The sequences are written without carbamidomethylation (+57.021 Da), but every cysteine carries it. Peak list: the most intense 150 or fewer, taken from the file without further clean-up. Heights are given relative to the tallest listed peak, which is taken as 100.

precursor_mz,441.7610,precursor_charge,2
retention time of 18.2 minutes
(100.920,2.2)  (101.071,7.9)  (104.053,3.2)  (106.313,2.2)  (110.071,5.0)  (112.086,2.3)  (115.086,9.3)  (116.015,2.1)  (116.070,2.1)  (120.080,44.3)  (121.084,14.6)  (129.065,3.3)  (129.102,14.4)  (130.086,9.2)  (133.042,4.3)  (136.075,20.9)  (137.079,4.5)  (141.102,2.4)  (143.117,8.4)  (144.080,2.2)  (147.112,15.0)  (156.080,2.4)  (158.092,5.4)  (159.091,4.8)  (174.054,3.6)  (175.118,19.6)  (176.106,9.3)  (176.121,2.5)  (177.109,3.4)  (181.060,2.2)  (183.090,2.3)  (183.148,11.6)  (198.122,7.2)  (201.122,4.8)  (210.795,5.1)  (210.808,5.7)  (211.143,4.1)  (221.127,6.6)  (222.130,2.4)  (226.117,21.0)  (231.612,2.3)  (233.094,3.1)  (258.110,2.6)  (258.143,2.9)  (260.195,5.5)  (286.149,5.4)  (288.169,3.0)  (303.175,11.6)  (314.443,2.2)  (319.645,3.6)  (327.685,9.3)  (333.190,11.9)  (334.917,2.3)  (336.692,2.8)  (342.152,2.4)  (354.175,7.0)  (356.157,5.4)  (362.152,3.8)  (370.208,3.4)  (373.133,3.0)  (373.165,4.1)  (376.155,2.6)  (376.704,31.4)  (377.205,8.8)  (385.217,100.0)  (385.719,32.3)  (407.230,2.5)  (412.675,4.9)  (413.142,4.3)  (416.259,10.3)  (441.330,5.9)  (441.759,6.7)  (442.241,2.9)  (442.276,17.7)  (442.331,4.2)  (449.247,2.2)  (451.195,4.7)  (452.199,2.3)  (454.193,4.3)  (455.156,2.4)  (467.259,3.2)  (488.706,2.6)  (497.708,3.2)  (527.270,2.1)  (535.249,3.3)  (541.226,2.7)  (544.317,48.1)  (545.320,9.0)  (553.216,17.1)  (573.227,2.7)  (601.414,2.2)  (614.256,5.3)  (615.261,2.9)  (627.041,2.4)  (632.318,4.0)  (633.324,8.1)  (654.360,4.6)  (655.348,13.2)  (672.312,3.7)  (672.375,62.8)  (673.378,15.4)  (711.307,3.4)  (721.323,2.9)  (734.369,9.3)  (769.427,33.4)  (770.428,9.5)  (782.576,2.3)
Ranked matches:
- LPQQLQR (99%)
Modified residues: none
Chemical formula: C38H67N13O11
Precursor mass error: -1.0 ppm
Bond coverage: 6 of 6
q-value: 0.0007
Measured neutral mass: 881.507 Da
Matched peaks: 175.12 (y1), 303.18 (y2), 416.26 (y3), 544.32 (y4), 672.38 (y5), 336.69 (y5^2), 769.43 (y6), 385.22 (y6^2), 211.14 (b2), 467.26 (b4), 158.09 (y1-17), 286.15 (y2-17), 655.35 (y5-17), 376.70 (y6-17^2), 449.25 (b4-18), 183.15 (a2), 441.76 (prec^2), 198.12 (int(PQ-28)), 226.12 (int(PQ)), 354.18 (int(PQQ)), 370.21 (int(QQL)), 101.07 (Q immonium), 112.09 (R-17 immonium), 176.12 (y1+i), 377.21 (y6-17^2+i), 385.72 (y6^2+i), 545.32 (y4+i), 673.38 (y5+i), 770.43 (y6+i)

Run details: The origin of the sample is Actinia fragacea. Sample conditions: extract: SDT buffer protein extract, trypsin digest. Proteolysis: trypsin. Acquired on Q Exactive HF.